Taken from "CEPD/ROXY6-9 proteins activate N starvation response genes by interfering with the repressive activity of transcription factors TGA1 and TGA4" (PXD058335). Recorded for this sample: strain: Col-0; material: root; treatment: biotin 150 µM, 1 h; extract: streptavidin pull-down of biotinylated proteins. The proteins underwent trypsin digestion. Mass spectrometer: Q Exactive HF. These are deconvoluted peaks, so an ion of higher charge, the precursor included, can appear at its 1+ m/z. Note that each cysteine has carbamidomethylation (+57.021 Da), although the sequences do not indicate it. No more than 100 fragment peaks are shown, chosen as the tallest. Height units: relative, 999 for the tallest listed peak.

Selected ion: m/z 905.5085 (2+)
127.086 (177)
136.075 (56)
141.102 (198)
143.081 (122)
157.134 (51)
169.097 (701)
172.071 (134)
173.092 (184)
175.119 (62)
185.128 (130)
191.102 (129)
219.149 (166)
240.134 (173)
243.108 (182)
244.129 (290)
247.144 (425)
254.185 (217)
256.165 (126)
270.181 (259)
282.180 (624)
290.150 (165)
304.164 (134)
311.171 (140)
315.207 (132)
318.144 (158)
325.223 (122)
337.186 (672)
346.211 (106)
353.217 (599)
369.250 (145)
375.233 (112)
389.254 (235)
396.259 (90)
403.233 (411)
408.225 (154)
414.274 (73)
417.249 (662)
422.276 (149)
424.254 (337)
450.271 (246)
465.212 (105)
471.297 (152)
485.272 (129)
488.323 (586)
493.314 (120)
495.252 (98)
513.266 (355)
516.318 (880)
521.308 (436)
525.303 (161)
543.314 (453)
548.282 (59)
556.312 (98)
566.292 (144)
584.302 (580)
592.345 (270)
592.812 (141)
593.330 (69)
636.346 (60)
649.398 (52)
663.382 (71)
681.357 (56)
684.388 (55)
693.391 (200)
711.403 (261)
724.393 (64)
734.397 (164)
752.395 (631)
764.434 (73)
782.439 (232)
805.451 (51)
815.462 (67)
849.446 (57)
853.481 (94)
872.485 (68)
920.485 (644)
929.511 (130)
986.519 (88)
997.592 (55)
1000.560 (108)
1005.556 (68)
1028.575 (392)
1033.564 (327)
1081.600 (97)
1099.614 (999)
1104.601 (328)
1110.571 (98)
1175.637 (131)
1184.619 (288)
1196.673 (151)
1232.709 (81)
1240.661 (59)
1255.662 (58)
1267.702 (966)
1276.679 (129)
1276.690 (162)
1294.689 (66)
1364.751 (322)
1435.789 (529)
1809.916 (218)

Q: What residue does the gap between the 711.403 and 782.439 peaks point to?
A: A difference of 71.036 is observed; it matches alanine (A), residue mass 71.037.

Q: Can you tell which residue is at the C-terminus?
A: T (threonine).

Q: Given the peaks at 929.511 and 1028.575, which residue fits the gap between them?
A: The gap amounts to 99.064; the matching residue is valine (V) at residue mass 99.068.

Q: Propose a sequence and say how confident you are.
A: VFVGLPTTGGVAPAPAIAAT
Estimated probability: 99%

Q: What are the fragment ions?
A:
mz,ion
173.09,y2-H2O
191.10,y2
219.15,a2
240.13,int(APA)
244.13,y3-H2O
247.14,b2
256.17,int(AIA)
270.18,int(VGL)
282.18,int(PAI)
304.16,int(FVG)
337.19,int(APAP)
346.21,b3
353.22,int(APAI)
403.23,b4
417.25,int(FVGL)
424.25,int(PAIAA)
450.27,int(PAPAI)
488.32,a5
513.27,int(PTTGGV)
516.32,b5
521.31,int(PAPAIA)
525.30,y6-H2O
543.31,y6
693.39,y8-H2O
711.40,y8
764.43,y9-H2O
782.44,y9
815.46,b8
872.49,b9
929.51,b10
1028.58,b11
1081.60,b12-H2O
1099.61,b12
1196.67,b13
1267.70,b14
1276.69,y15-H2O
1294.69,y15
1364.75,b15
1435.79,b16

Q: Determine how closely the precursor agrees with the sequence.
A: That is an error of -0.7 ppm, since the calculated m/z is 905.5091.

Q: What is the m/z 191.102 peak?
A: That peak, m/z 191.102, is y2: the last 2 residues (AT), charge 1+.

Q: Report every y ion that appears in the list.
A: y2, y6, y8, y9 and y15.